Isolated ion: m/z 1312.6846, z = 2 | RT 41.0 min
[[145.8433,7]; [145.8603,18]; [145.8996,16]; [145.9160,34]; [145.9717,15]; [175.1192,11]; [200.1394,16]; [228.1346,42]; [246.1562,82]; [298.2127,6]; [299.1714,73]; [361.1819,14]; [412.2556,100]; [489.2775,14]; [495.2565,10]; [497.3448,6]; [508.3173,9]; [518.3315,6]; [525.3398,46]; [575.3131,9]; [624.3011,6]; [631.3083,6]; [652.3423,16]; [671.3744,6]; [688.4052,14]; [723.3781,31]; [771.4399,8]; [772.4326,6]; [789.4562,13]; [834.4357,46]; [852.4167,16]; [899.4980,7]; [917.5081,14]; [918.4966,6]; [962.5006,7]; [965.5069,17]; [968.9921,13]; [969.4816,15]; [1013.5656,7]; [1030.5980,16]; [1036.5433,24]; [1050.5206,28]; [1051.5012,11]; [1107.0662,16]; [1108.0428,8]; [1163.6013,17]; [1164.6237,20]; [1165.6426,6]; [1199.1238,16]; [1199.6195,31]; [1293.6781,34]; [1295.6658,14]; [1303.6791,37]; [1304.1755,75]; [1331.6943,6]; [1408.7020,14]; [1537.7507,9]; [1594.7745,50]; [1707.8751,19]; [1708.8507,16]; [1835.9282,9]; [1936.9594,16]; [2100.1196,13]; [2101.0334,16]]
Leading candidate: NIALIYTQLGEDEKALEAYKDAR
Reliability: high
Formula: C116H186N30O39; Calculated mass: 2623.3493 Da; Bonds covered: 21 of 22; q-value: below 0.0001
What each peak is: 412.2556 b4, 246.1562 y2, 1304.1755 precursor-NH3++, 299.1714 b3, 1594.7745 y14, 525.3398 b5, 228.1346 b2, 1303.6791 precursor-H2O++, 1293.6781 y11, 1199.6195 b11-NH3, 723.3781 y6, 1050.5206 y18++, 1036.5433 y9, 1164.6237 y10, 1707.8751 y15, 1163.6013 y20++, 965.5069 y8, 852.4167 y7, 1936.9594 y17, 1199.1238 y21++, 200.1394 a2, 652.3423 y5, 1030.5980 b9, 1107.0662 y19++, 688.4052 b6, 917.5081 b8, 1408.7020 y12, 489.2775 y4, 361.1819 y3, 968.9921 y17++, 789.4562 b7, 175.1192 y1, 508.3173 b5-NH3, 1537.7507 y13, 1835.9282 y16, 771.4399 b7-H2O, 1013.5656 b9-NH3, 899.4980 b8-H2O, 298.2127 int. IAL, 1331.6943 b12, 497.3448 a5, 772.4326 b7-NH3, 671.3744 b6-NH3

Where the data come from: Species in the dataset: Cellulophaga lytica and Pseudosulfitobacter pseudonitzschiae. Experimental condition: material: cells from agar colonies; medium: RMAR agar (1.2% agar). For digestion, trypsin was used. Setup: Orbitrap Exploris 480, HCD.